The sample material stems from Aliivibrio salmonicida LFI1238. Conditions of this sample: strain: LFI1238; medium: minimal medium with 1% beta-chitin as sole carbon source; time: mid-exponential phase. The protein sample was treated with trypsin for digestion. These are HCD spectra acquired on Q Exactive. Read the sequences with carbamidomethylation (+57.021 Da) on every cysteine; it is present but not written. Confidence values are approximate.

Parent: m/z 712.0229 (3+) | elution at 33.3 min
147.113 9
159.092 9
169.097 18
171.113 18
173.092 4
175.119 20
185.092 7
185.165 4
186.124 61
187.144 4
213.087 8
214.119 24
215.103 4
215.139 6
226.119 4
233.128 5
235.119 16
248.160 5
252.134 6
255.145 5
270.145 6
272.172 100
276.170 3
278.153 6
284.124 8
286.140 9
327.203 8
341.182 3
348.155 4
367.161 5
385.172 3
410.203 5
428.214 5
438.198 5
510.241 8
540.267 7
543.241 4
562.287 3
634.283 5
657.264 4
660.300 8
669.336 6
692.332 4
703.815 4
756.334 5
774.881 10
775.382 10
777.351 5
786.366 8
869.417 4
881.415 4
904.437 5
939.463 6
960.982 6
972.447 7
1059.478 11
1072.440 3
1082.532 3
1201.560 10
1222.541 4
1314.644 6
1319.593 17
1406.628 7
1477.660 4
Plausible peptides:
1) NVLTGTPHIFDSKVDTMMK [0.90]
PTMs: none | Formula: C93H152N24O29S2 | Monoisotopic mass: 2133.0598 Da | Explained intensity: 28% | Bond coverage: 9 of 18 | Order not fixed by the main ion series: N1-V2, T4-T6, P7-H8, F10-D11, S12-D15, T16-M17
Peak labels:
- 147.113: y1
- 278.153: y2
- 510.241: y4
- 939.463: y8
- 1201.560: y10
- 1314.644: y11
- 774.881: y13^2+
- 904.437: y16^2+
- 960.982: y17^2+
- 214.119: b2
- 327.203: b3
- 186.124: a2
- 775.382: y13^2+ iso1
Likely interfering peptide: GSM[+15.9949]DHLVIAAAFKGEGFDPR [z=3] - y1 175.119, y2 272.172, b6 657.264, b7 756.334, y7 777.351, b8 869.417, b11 1082.532